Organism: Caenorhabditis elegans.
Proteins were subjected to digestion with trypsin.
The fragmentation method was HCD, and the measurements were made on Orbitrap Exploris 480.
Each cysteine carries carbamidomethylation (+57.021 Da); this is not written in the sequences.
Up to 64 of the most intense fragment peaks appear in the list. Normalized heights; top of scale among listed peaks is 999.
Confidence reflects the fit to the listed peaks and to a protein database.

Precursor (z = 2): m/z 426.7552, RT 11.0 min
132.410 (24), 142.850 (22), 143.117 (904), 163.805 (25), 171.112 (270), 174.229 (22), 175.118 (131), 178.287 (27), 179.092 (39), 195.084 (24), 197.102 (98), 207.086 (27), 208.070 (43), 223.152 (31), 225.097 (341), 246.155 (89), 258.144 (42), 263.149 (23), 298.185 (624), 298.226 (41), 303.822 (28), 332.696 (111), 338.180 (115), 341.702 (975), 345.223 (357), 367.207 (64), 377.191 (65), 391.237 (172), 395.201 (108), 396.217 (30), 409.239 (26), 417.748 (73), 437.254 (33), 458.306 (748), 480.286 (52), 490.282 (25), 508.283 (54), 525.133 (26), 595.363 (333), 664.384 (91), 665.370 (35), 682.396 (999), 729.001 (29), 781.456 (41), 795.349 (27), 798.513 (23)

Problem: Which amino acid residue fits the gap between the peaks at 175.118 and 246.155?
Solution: The gap comes to 71.037. The residue that fits is alanine (A), residue mass 71.037.

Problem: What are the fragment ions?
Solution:
682.396 → y6
341.702 → y6 2+
143.117 → a2
458.306 → y4
298.185 → y5 2+
345.223 → y3
225.097 → SH internal
595.363 → y5
171.112 → b2
391.237 → y7 2+
175.118 → y1
338.180 → SHI internal
332.696 → y6-H2O 2+
395.201 → b4
197.102 → SH-CO internal
664.384 → y6-H2O
246.155 → y2
417.748 → precursor-H2O 2+
377.191 → b4-H2O
367.207 → a4
508.283 → b5
258.144 → b3
781.456 → y7
665.370 → y6-NH3
207.086 → SH-H2O internal

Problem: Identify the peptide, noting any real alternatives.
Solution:
  AVSHIVAR - confident

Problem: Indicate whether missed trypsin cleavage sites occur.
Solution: None.